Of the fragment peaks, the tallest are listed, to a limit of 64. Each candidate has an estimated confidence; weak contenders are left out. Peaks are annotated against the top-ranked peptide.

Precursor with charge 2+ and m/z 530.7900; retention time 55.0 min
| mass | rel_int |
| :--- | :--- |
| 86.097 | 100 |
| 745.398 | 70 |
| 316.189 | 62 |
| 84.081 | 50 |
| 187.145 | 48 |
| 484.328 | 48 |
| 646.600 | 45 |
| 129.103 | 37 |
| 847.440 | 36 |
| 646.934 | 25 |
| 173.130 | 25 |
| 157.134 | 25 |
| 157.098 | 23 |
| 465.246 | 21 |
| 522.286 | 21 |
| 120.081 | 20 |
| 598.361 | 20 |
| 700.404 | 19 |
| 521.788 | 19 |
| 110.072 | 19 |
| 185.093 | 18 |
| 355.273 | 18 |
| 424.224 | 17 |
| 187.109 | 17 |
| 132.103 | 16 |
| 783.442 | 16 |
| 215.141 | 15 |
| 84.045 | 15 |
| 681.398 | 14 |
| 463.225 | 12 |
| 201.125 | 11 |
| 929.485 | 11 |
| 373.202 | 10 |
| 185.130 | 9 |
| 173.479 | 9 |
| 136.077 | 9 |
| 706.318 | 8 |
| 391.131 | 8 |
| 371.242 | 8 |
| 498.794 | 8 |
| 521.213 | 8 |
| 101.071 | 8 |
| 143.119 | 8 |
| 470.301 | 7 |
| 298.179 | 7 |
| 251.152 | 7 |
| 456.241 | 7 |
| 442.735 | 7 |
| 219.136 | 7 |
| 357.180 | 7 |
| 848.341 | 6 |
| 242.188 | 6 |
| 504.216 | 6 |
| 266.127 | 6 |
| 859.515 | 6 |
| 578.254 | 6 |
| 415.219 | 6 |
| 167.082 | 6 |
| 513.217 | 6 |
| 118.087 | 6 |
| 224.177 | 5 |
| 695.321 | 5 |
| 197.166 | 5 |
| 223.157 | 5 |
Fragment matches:
132.103  y1
219.136  y2
316.189  y3
463.225  y4
706.318  y6
242.188  b2
355.273  b3
470.301  b4
598.361  b5
745.398  b6
373.202  b6²⁺
929.485  b8
465.246  b8²⁺
201.125  y2-H2O
298.179  y3-H2O
224.177  b2-H2O
681.398  b6-CH4SO
456.241  b8-H2O²⁺
498.794  parent-CH4SO²⁺
521.788  parent-H2O²⁺
357.180  internal-LDQ
391.131  internal-DQM(ox)
504.216  internal-LDQM(ox)
84.045  Imm-Q-NH3
84.081  Imm-K-NH3
86.097  Imm-L/I
101.071  Imm-Q
522.286  parent-H2O²⁺ 13C
Assignment: KLLDQM(ox)PSL
Reliability: 0.99
Modifications: oxidation on M6; Precursor error: +1.9 ppm; Measured neutral mass: 1059.565 Da
Looks chimeric with: TLM(ox)TDPVRL (2+, m/z 531.29): b2 215.141, y4 484.328, b5 578.254, y6 700.404, y7 847.440

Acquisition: The sample derives from Homo sapiens. Sample details: run type: fraction series; strain: SK-N-MC expressing HLA-A*02:01; material: cells; health: Ewing sarcoma; treatment: interferon gamma; dose: 100 IU/mL; time: 24 h; extract: HLA class I peptides (bb7.2 immunoprecipitation); fraction: 3. Peptides analyzed as is, no protease digest. Spectra were acquired by HCD fragmentation; the instrument was Orbitrap Fusion.